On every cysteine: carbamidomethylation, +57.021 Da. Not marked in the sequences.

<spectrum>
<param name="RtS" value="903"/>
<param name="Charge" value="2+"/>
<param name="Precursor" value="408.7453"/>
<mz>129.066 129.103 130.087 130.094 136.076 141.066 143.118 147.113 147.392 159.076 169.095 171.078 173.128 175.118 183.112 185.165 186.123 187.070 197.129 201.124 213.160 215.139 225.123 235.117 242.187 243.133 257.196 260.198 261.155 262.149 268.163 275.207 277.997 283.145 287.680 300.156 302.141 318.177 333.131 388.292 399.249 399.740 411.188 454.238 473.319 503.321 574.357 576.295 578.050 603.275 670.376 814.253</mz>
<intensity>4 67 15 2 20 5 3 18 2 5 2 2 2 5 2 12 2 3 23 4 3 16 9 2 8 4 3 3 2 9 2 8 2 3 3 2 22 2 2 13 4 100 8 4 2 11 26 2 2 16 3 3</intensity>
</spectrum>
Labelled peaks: 129.103 is y1-H2O | 130.087 is y1-NH3 | 147.113 is y1 | 159.076 is internal AD-CO | 187.070 is internal AD | 215.139 is a2 | 225.123 is b2-H2O | 242.187 is internal LK | 243.133 is b2 | 257.196 is y2-H2O | 275.207 is y2 | 287.680 is y5²⁺ | 300.156 is internal LAD | 388.292 is y3 | 399.740 is precursor-H2O²⁺ | 411.188 is b4-H2O | 503.321 is y4 | 574.357 is y5 | 670.376 is b6
Ranked matches:
#1 ELADLKK (confidence 0.50)
#2 EIADLKK (confidence 0.50)
Leucine and isoleucine cannot be told apart here.
Neutral mass: 815.476 Da

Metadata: The biological material was derived from Dictyostelium discoideum. O-fucosylated proteins of Dictyostelium discoideum slugs were captured by immunoprecipitation with anti-O-Ser-fucose antibodies. Wild-type AX3 was compared with a spy knockout lacking the O-fucosyltransferase, using three biological replicates with three technical replicates each. Sample details: strain: AX3; genotype: wild type; treatment: immunoprecipitation with anti-O-Ser-fucose antibody; extract: anti-FOS immunoprecipitate. Protease used: trypsin. The fragmentation method was HCD, and the measurements were made on Q Exactive Plus.